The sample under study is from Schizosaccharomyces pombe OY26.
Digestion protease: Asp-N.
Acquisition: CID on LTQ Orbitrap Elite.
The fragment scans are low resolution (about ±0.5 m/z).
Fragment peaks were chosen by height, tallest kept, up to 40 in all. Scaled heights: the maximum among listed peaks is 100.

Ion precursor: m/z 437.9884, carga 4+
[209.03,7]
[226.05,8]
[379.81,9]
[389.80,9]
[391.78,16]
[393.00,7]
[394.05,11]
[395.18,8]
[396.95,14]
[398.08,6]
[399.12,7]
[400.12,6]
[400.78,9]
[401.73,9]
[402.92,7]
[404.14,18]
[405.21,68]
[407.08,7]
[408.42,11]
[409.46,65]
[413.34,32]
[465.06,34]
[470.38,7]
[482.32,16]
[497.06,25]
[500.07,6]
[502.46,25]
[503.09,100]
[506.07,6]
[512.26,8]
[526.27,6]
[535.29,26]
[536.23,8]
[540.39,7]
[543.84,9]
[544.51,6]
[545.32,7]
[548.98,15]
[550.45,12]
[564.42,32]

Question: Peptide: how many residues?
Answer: It contains 14 residues.

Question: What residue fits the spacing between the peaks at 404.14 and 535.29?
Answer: The spacing of 131.15 matches methionine (M), whose residue mass is 131.04.

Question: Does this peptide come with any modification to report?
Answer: No reportable modification.

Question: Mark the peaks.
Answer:
465.06,y11+++
535.29,y4
404.14,y3
396.95,y6++
543.84,b9++
536.23,y4 M+1

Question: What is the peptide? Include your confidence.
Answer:
1. DKLLRETTEKMRQT, confident, 99%

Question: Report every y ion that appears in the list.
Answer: y3, y4, y6 and y11.